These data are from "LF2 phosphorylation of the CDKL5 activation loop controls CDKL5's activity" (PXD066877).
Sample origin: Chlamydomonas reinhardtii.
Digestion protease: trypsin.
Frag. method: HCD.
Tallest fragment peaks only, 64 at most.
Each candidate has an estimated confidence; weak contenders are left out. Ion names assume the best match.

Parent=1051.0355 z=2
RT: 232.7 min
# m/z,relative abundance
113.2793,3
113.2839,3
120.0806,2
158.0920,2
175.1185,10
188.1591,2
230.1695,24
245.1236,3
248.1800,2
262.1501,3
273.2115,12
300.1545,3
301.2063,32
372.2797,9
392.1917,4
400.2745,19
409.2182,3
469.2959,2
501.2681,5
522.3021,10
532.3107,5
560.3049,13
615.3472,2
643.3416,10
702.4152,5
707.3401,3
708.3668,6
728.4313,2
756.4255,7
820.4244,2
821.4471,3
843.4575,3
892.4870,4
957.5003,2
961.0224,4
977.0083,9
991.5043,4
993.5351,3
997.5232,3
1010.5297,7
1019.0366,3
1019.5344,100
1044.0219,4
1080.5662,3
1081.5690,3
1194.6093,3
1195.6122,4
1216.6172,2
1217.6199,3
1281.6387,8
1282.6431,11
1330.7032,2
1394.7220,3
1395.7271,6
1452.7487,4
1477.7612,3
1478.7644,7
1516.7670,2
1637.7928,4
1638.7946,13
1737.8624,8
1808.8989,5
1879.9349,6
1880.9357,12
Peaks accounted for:
120.0806	Imm-F
158.0920	y1-17
175.1185	y1
230.1695	intact tag
245.1236	y2-17
262.1501	y2
273.2115	a1
300.1545	internal IGE
301.2063	b1
372.2797	a2
392.1917	y3-17
400.2745	b2
409.2182	y3
522.3021	y4
532.3107	a3
560.3049	b3
643.3416	b4-64
707.3401	b4
708.3668	y6
756.4255	b5-64
820.4244	b5
821.4471	y7
843.4575	b6-64
892.4870	y8
957.5003	b7-64
993.5351	y9
1019.0366	p-64^2
1080.5662	y10
1081.5690	y10 M+1
1194.6093	y11
1195.6122	y11 M+1
1216.6172	b10-64
1217.6199	b10-64 M+1
1281.6387	y12
1282.6431	y12 M+1
1394.7220	y13
1477.7612	y14-64
1637.7928	y15-64
Peptide call: (+229.16)-AVC(+57.02)M(+15.99)ISNSTAIGEIFSR
Match probability: 0.99
Chemical formula: C86[13C]4H150N23[15N]O29S2
Share of listed intensity explained: 53%
Cleavages seen: 15 of 16
Residues whose order the peaks leave open: G12-E13